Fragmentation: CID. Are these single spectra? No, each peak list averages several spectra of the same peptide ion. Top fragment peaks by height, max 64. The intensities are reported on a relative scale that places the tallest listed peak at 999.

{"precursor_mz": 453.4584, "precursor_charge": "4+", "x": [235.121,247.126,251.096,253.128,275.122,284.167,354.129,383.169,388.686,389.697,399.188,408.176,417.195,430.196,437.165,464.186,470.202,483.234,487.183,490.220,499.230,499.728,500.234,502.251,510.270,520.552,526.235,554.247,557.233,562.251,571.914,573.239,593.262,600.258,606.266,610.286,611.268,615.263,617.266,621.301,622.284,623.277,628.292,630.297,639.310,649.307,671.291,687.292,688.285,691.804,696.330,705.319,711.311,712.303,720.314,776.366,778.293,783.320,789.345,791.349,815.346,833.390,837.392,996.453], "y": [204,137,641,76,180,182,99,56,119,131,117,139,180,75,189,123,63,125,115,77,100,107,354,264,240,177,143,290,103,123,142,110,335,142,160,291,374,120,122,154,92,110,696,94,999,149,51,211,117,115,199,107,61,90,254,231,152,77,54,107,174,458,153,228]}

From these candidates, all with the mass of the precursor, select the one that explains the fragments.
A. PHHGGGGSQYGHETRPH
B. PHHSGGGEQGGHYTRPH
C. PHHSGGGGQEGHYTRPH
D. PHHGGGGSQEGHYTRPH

Answer A: PHHGGGGSQYGHETRPH. Matched b and y ion counts: 18 for A, 8 for B, 12 for C and 13 for D.

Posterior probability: 0.99
Peak identities:
235.121 → b2
247.126 → y4-NH3++
253.128 → y2
275.122 → internal HH
388.686 → y6++
408.176 → b9++
417.195 → y7++
487.183 → internal YGHE
490.220 → y8-NH3++
510.270 → y4
526.235 → y15+++
554.247 → y9-NH3++
571.914 → y16+++
600.258 → b7
606.266 → y10++
621.301 → y5-H2O
622.284 → y5-NH3
639.310 → y5
687.292 → b8
688.285 → b8 isotope
691.804 → y13++
711.311 → y14-H2O++
720.314 → y14++
776.366 → y6
815.346 → b9
833.390 → y7
996.453 → y8